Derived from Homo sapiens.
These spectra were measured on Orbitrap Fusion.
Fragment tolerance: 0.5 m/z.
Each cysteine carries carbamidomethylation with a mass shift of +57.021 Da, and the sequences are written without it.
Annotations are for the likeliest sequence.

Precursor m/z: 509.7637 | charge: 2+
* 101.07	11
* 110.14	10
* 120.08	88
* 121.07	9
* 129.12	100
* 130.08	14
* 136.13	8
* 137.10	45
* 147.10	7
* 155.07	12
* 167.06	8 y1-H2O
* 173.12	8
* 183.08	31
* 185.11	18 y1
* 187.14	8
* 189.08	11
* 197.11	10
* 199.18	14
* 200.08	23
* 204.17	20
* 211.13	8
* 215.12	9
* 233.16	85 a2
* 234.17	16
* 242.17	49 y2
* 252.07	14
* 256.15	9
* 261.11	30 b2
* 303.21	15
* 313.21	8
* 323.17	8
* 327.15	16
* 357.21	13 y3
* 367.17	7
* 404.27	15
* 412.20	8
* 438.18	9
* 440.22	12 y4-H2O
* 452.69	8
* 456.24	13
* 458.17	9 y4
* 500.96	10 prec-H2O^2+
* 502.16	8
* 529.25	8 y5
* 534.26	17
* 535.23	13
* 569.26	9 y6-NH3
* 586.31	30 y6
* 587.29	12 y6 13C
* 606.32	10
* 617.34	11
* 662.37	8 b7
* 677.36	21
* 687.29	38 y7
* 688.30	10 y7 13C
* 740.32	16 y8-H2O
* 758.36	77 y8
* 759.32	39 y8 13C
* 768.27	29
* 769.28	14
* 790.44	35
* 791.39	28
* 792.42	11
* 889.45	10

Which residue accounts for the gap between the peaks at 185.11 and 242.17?
The gap amounts to 57.06; the matching residue is glycine (G) at residue mass 57.02.

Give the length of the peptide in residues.
10 residues in total.

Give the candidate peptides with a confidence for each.
FLATGATDGR(+10.01) (prob. 99%)

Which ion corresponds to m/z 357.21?
The ion observed at m/z 357.21 is y3. It represents the last 3 residues (DGR), charge 1+.

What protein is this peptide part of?
Transcription initiation factor TFIID subunit 5 (TAF5, Q15542), residues 683 to 692.

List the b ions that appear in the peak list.
b2 and b7.

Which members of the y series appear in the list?
y1, y2, y3, y4, y5, y6, y7 and y8.